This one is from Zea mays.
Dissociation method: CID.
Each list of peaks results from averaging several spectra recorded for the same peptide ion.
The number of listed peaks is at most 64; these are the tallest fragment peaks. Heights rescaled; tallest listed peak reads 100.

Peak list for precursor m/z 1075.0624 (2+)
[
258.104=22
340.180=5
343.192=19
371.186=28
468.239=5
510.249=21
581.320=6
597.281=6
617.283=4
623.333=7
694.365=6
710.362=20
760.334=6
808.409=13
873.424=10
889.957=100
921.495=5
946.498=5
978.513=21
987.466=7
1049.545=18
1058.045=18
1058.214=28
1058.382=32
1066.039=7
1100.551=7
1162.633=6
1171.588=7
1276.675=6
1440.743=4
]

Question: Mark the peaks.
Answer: 510.249 y4 | 623.333 y5 | 694.365 y6 | 808.409 y7 | 921.495 y8 | 978.513 y9 | 1049.545 y10 | 1162.633 y11 | 1276.675 y12 | 889.957 y16++ | 946.498 y17++ | 258.104 b3 | 371.186 b4 | 468.239 b5 | 581.320 b6 | 710.362 b7 | 873.424 b8 | 987.466 b9 | 1100.551 b10 | 1171.588 b11 | 343.192 a4 | 1066.039 p-H2O++ | 340.180 internal-PLE | 617.283 internal-PLEYN

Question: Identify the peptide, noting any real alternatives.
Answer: GEAIPLEYNLAGLNAISFEK
Confidence in the match: 0.99
Other contenders: nothing close

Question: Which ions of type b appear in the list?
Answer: b3, b4, b5, b6, b7, b8, b9, b10 and b11.